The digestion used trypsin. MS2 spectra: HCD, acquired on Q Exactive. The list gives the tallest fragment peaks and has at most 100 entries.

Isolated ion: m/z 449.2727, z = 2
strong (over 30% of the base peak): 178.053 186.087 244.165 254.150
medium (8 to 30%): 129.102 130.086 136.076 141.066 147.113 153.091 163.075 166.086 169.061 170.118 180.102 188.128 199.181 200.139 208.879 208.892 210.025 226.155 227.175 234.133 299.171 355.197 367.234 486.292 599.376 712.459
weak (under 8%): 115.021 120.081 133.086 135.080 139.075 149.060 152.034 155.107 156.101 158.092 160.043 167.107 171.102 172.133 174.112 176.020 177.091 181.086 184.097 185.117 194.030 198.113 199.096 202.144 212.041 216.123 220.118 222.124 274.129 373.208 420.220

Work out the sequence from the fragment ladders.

The uncharged mass of the precursor at m/z 449.2727 (2+) is 896.531 Da.

Beginning at water plus a proton (19.018), read the y ions from the C-terminus:
y1 147.113: +128.095 = K
y2 244.165: +97.052 = P
y3 373.208: +129.043 = E
y4 486.292: +113.084 = L/I
y5 599.376: +113.084 = L/I
y6 712.459: +113.083 = L/I
Spacing between the final y ion and MH+: 185.08 = a gap, perhaps A + N, or G + Q

The b ladder begins at 1.007 (a proton) and is read from the N-terminus:
b2 186.087: +185.080 = a gap, perhaps A + N, or G + Q
b3 299.171: +113.084 = L/I

Sequence with mass gaps: <gap 185.080>LLLEPK. Each L may be isoleucine.

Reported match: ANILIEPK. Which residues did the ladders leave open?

185.080 = AN (calculated 185.080)
The whole peptide comes to 896.533 Da, against 896.531 measured.

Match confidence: 0.99
Peak annotations: 129.102 y1-H2O; 130.086 y1-NH3; 147.113 y1; 158.092 a2; 169.061 b2-NH3; 186.087 b2; 199.181 internal-IL-CO; 226.155 y2-H2O; 227.175 internal-IL; 244.165 y2; 299.171 b3; 355.197 y3-H2O; 373.208 y3; 486.292 y4; 599.376 y5; 712.459 y6